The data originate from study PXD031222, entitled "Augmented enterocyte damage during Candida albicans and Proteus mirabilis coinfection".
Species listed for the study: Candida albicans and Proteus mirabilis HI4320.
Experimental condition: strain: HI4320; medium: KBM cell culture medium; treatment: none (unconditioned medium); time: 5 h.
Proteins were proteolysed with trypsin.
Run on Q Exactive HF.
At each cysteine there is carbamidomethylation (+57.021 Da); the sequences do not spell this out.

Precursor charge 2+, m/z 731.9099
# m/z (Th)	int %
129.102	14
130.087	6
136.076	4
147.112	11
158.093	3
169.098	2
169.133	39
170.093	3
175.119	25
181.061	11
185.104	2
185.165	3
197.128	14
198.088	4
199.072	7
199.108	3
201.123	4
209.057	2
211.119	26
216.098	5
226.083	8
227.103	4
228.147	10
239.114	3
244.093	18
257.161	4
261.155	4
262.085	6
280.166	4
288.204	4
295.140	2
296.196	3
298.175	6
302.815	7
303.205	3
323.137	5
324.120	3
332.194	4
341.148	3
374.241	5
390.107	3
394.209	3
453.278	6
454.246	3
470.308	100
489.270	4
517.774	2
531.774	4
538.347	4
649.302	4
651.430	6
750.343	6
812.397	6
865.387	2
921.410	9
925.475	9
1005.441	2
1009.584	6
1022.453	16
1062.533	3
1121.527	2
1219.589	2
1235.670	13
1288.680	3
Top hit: ARPETQELHILR (99%)
PTMs: none
Mass error: +0.0 ppm
Share of listed intensity explained: 24%
Bonds covered: 7 of 11
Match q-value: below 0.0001
From protein: tRNA (cytidine/uridine-2'-O-)-methyltransferase TrmJ (trmJ, B4EZV0)
Location: 219-230
Measured neutral mass: 1461.805 Da
Order not shown by the fragments: A1-R2, P3-E4, T5-E7
Peaks accounted for: 158.093 [y1-NH3] | 175.119 [y1] | 211.119 [b2-NH3] | 228.147 [b2] | 288.204 [y2] | 454.246 [b4] | 531.774 [b9(2+)] | 538.347 [y4] | 651.430 [y5] | 812.397 [b7] | 925.475 [b8] | 1009.584 [y8] | 1062.533 [b9] | 1235.670 [y10] | 1288.680 [b11]
Apparently also in the isolation window: ENPVTGNTCDNIK [z=2] - 147.112 [y1] | 244.093 [b2] | 341.148 [b3] | 374.241 [y3] | 489.270 [y4] | 649.302 [y5] | 750.343 [y6] | 921.410 [y8] | 1022.453 [y9] | 1121.527 [y10]